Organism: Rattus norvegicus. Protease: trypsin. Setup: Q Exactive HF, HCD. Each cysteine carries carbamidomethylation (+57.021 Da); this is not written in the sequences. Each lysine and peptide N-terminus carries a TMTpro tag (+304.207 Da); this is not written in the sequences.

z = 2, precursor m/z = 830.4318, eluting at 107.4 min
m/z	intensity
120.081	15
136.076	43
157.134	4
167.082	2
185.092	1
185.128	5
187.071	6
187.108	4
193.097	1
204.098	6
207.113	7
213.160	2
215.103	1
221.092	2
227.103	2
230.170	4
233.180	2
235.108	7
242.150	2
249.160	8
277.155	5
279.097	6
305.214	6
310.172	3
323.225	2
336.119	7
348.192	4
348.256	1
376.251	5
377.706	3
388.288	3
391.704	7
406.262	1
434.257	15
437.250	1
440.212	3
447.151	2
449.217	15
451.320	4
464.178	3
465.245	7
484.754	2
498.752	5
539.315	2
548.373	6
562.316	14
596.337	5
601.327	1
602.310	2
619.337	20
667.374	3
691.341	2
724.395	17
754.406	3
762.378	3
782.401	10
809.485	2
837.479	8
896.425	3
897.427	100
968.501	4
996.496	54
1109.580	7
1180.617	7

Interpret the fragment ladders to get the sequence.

Precursor m/z 830.4318 at 2+ works out to 1658.849 Da neutral mass.

From the N-terminus, the b series, with one proton (1.007) as its origin:
b1 434.257: +433.250 = E with the terminal +304.21
b2 562.316: +128.059 = Q
b3 619.337: +57.021 = G
b4 782.401: +163.064 = Y
b5 897.427: +115.026 = D
b6 996.496: +99.069 = V
b7 1109.580: +113.084 = L/I
b8 1180.617: +71.037 = A
(MH+ - H2O) less the final b ion: 461.23 = a stretch of undetermined residues

Together the steps give EQGYDVLA{461.23}, with each open stretch written as its mass. Read L as L or I.

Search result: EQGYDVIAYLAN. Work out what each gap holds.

YLAN accounts for the 461.23 gap (calc. 461.227).
Its calculated mass is 1658.848 Da, and the precursor gives 1658.849.

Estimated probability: 0.99
Identified fragments: 897.427 b_5, 996.496 b_6, 136.076 immonium Y, 619.337 b_3, 434.257 b_1, 562.316 b_2, 782.401 b_4, 249.160 internal YL-CO, 1109.580 b_7, 235.108 internal AY, 336.119 internal GYD, 207.113 internal AY-CO, 1180.617 b_8, 279.097 internal YD, 305.214 tag ion, 204.098 y_2, 187.071 y_2-NH3, 185.128 internal IA, 277.155 internal YL, 157.134 internal IA-CO, 968.501 a_6, 348.192 internal IAY, 187.108 internal DV-CO, 464.178 internal QGYD, 754.406 a_4, 602.310 b_3-NH3, 221.092 internal GY, 213.160 internal VI, 406.262 a_1, 601.327 b_3-H2O, 193.097 internal GY-CO, 215.103 internal DV